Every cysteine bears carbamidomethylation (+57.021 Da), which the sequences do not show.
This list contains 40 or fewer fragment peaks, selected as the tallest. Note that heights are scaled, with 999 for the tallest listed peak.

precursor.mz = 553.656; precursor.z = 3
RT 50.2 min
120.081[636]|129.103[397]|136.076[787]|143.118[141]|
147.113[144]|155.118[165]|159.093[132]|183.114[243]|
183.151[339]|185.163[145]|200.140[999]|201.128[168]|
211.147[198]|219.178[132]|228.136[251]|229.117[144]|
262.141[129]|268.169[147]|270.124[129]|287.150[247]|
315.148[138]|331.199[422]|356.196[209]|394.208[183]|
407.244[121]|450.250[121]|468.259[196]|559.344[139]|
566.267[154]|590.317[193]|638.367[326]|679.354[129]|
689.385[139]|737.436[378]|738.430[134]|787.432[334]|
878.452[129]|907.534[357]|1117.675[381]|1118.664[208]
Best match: NIQWPLGIVAVHPSK - 0.99
Modifications: none | Bond coverage: 9 of 14 | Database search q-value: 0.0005 | Protein match: Low-density lipoprotein receptor-related protein 2 (LRP2, P98164) | Position in protein: 1682-1696 | Organism: Homo sapiens | Observed mass: 1657.946 Da | Peptide ends: one end was not made by the enzyme | Order taken from the database: N1-I2, P5-L6, G7-I8, A10-V11, P13-S14
Marked peaks:
129.103	y1-H2O
147.113	y1
159.093	imm. W
183.151	internal-PL-CO
200.140	a2
211.147	internal-PL
228.136	b2
268.169	internal-PLG
287.150	internal-QW-CO
315.148	internal-QW
331.199	y3
356.196	b3
407.244	internal-VAVH
450.250	y4-H2O
468.259	y4
559.344	y11²⁺
638.367	y6
737.436	y7
907.534	y9
1117.675	y11

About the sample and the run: The sample was obtained from Homo sapiens. Recorded for this sample: material: kidney biopsy, formalin-fixed paraffin-embedded; clinical group: focal segmental glomerulosclerosis (children). Cleavage enzyme: trypsin. Acquisition details: instrument Q Exactive HF, fragmentation HCD.